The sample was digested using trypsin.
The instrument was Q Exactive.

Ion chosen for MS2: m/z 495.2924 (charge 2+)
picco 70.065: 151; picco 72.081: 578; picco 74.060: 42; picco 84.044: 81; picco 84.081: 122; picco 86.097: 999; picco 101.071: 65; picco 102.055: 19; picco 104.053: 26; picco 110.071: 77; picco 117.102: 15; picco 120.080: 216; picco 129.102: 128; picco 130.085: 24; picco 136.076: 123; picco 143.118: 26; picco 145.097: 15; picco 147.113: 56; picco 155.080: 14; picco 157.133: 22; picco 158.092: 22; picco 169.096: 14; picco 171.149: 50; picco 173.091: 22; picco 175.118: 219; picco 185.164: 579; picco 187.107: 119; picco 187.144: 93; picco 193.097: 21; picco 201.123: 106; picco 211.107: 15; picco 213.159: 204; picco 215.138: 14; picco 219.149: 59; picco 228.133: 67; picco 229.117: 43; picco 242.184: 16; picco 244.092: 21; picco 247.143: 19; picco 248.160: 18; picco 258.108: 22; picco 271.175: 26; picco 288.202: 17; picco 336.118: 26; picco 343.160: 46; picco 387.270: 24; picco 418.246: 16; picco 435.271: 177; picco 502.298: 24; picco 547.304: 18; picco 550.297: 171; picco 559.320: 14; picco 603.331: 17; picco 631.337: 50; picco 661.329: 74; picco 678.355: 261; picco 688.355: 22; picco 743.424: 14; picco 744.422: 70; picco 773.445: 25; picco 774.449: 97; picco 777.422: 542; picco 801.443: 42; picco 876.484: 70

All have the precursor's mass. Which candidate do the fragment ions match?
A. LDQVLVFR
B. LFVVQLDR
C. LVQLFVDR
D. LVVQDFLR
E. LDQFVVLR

Answer: D

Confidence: 0.99
Identified fragments: y(1)+ at 175.12; y(2)+ at 288.20; y(3)+ at 435.27; y(4)+ at 550.30; y(5)+ at 678.36; y(6)+ at 777.42; y(7)+ at 876.48; b(2)+ at 213.16; y(1)-NH3+ at 158.09; y(2)-NH3+ at 271.18; y(3)-NH3+ at 418.25; y(5)-NH3+ at 661.33; a(2)+ at 185.16; int VQ at 228.13; int QD at 244.09; int VQD at 343.16; V immonium at 72.08; Q-NH3 immonium at 84.04; L/I immonium at 86.10; Q immonium at 101.07; F immonium at 120.08